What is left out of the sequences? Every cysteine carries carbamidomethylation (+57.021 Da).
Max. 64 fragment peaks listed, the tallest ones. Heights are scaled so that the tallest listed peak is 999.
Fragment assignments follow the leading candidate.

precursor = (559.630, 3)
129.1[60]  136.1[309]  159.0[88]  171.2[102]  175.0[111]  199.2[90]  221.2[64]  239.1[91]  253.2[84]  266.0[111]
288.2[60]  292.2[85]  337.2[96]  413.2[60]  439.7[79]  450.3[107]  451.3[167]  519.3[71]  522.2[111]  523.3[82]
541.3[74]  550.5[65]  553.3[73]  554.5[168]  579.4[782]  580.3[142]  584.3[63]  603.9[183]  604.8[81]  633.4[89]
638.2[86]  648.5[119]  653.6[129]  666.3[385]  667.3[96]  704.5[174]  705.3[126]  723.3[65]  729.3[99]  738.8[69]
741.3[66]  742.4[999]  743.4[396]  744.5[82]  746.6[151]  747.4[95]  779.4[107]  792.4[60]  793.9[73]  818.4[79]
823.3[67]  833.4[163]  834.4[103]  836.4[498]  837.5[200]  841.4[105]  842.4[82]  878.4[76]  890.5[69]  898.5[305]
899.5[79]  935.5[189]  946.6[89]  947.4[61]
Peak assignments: 175.0 y1 +R | 288.2 y2 +L | 451.3 y3 +Y | 522.2 y4 +A | 579.4 y5 +G | 742.4 y6 +Y | 841.4 y7 +V | 898.5 y8 +G | 266.0 b2 +HQ | 337.2 b3 +A | 450.3 b4 +I | 666.3 b6 +SE | 779.4 b7 +L | 836.4 b8 +G | 935.5 b9 +V | 519.3 b5-H2O | 818.4 b8-H2O | 136.1 immonium Y | 580.3 y5 isotope | 667.3 b6 isotope | 743.4 y6 isotope | 837.5 b8 isotope | 899.5 y8 isotope
Candidates: {"HQAISELGVYGAYLR": "99%"}
Modifications: none
Theoretical neutral mass: 1675.8682 Da
Intensity explained: 59%

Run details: Sample species: Arabidopsis thaliana. Sample conditions: treatment: CLE45 peptide; material: roots; dose: 20 nM; time: 3 h treatment; extract: anti-GFP immunoprecipitate, gel lane 15-250 kDa. The enzyme used for digestion was trypsin. What were the spectra measured on? Orbitrap Fusion. The fragment scans are low resolution (about ±0.5 m/z).